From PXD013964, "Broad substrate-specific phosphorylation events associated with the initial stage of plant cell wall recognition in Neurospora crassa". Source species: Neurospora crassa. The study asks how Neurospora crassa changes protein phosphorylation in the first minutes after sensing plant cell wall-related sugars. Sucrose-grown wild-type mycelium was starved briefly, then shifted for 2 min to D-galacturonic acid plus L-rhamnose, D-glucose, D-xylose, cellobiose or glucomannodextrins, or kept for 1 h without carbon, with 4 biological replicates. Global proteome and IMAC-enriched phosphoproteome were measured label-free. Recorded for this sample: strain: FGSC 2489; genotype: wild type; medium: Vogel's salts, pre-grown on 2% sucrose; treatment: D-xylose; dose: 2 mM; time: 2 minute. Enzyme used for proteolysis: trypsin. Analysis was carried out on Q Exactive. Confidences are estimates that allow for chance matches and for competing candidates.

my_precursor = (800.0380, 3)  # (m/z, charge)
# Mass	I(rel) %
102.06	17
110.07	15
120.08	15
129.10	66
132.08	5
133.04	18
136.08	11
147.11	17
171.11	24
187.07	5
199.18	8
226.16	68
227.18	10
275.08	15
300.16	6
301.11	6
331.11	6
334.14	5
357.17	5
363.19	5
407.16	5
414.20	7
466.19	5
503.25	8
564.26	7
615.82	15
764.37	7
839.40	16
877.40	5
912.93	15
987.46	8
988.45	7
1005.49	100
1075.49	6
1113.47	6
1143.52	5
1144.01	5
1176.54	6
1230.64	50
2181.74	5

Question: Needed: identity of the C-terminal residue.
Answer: K, lysine.

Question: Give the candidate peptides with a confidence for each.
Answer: IGENC[Carbamidomethyl]FTSC[Carbamidomethyl]VPKPGSSLSNSEK
Conf.: 99%

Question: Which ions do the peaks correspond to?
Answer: y10 = 1005.49, int PK = 226.16, y1-18 = 129.10, y12 = 1230.64, b2 = 171.11, immonium C(cam) = 133.04, immonium E = 102.06, y1 = 147.11, y16^2+ = 839.40, immonium F = 120.08, y17^2+ = 912.93, y12^2+ = 615.82, int NC[Carbamidomethyl] = 275.08, y10^2+ = 503.25, y10-18 = 987.46, y10-17 = 988.45, y5 = 564.26, b4 = 414.20, y7 = 764.37, b3 = 300.16, int GEN = 301.11, y3 = 363.19, int GE = 187.07

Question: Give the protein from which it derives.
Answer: Mitochondrial import inner membrane translocase subunit tim13 (tim13, Q7SBR3), residues 33 to 54.